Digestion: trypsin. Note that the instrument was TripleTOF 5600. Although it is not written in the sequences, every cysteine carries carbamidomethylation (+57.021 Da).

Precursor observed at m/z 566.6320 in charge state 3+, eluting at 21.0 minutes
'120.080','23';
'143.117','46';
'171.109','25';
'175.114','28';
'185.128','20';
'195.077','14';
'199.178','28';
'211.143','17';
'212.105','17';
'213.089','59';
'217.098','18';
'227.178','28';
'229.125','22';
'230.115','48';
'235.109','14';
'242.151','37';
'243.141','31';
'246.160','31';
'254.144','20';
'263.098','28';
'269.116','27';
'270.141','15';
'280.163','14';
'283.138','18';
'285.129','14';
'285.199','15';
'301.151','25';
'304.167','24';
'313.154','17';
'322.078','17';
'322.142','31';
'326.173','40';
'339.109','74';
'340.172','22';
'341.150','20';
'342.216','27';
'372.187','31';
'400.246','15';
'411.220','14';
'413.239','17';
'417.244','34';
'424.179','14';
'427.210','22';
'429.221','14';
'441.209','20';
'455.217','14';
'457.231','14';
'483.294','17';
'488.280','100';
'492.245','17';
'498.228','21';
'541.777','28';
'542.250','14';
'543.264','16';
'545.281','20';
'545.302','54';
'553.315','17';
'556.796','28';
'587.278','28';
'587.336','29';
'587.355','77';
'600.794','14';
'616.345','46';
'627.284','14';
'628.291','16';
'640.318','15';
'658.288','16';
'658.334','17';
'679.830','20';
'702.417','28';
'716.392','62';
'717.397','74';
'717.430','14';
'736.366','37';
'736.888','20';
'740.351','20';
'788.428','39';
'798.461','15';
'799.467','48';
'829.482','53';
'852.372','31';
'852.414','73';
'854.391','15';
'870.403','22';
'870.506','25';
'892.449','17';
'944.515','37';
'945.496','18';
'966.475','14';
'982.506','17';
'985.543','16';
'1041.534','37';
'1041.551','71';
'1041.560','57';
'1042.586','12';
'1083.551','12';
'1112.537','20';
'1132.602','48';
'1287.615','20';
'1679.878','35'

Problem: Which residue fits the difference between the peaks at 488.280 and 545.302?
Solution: Delta = 57.022; match: glycine (G) (residue mass 57.021).

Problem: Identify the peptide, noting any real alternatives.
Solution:
  GLAAGLDPNTATAGELAR - almost certain, 99%

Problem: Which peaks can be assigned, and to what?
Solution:
143.12  a2
171.11  b2
212.11  int. TAG-H2O
229.13  y2-NH3
230.12  int. TAG
242.15  b3
246.16  y2
301.15  int. ATAG
313.15  int. PNT
326.17  int. LDP
342.22  y3-NH3
483.29  b6
488.28  y4
541.78  y11-H2O^2+
545.30  y5
616.35  y6
717.40  y7
788.43  y8
892.45  b10-H2O
1083.55  y11-NH3